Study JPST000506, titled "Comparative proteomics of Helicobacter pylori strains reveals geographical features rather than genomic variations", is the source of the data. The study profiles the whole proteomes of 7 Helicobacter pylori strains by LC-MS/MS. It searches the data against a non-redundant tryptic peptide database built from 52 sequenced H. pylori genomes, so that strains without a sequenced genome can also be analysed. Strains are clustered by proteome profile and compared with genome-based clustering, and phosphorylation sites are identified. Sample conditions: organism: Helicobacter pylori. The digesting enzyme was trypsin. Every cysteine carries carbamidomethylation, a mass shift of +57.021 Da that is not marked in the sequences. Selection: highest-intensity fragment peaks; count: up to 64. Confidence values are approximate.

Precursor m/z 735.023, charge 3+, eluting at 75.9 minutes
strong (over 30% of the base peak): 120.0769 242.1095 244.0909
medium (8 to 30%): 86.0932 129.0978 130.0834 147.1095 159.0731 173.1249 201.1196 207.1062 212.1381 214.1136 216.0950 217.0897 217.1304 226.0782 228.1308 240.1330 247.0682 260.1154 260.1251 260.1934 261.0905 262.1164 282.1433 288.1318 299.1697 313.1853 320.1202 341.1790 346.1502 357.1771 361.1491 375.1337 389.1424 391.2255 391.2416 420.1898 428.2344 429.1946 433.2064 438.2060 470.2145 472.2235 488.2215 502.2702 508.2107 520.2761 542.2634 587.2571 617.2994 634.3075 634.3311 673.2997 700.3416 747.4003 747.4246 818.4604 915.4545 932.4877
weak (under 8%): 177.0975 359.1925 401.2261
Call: TGTVMDIFGDSFNAINEMIK (99%)
Molecular formula: C96H151N23O32S2 | Explained intensity: 43% | Bonds covered: 11 of 19 | Observed mass: 2202.047 Da
Peak assignments: 242.1095: b3-H2O, 375.1337: NEM internal, 341.1790: b4-H2O, 634.3311: y5, 932.4877: y8, 299.1697: NAI internal, 818.4604: y7, 357.1771: INE internal, 260.1251: b3, 159.0731: b2, 260.1934: y2, 488.2215: INEM internal, 700.3416: b7-H2O, 472.2235: b5-H2O, 520.2761: y4, 747.4003: y6, 320.1202: FGD internal, 502.2702: y4-H2O, 147.1095: y1, 130.0834: y1-NH3, 617.2994: y5-NH3, 420.1898: SFNA internal, 587.2571: b6-H2O, 915.4545: y8-NH3, 433.2064: DIFG internal, 391.2416: y3, 359.1925: b4, 401.2261: y7-NH3++